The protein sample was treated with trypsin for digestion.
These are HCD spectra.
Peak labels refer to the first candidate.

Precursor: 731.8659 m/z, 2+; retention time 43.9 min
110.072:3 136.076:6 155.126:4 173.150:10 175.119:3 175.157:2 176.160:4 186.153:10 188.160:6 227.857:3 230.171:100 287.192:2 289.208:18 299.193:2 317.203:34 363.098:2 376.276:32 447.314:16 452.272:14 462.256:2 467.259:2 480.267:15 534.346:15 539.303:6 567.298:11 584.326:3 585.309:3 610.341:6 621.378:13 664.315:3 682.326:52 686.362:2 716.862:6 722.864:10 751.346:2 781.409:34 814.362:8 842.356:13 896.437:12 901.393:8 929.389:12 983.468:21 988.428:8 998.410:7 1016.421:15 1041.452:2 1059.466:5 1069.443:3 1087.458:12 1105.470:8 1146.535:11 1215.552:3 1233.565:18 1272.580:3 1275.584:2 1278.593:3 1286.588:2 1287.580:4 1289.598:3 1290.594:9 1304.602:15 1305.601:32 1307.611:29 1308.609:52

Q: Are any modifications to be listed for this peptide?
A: Yes - a TMT 6/10/11-plex tag on the N-terminus, carbamidomethylation on C5 and a TMT 6/10/11-plex tag on K9.

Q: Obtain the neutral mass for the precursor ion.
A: That works out to 1461.717 Da: (m/z − 1.00728) × 2.

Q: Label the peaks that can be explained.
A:
y1 +K(+229.16) 376.28
y2 +A 447.31
y3 +S 534.35
y4 +S 621.38
y5 +C(+57.02) 781.41
y6 +D 896.44
y7 +S 983.47
y8 +Y 1146.54
b1 +(+229.16)-S 317.20
b2 +Y 480.27
b3 +S 567.30
b4 +D 682.33
b5 +C(+57.02) 842.36
b6 +S 929.39
b7 +S 1016.42
b8 +A 1087.46
b2-H2O 462.26
b4-H2O 664.32
b7-H2O 998.41
b8-H2O 1069.44
a1 289.21
a2 452.27
a3 539.30
a5 814.36
a6 901.39
a7 988.43
a8 1059.47
parent-H2O++ 722.86
internal SDC(+57.02) 363.10
imm(Y) 136.08
tag ion 230.17

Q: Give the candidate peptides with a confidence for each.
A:
1. (+229.16)-SYSDC(+57.02)SSAK(+229.16) (0.99)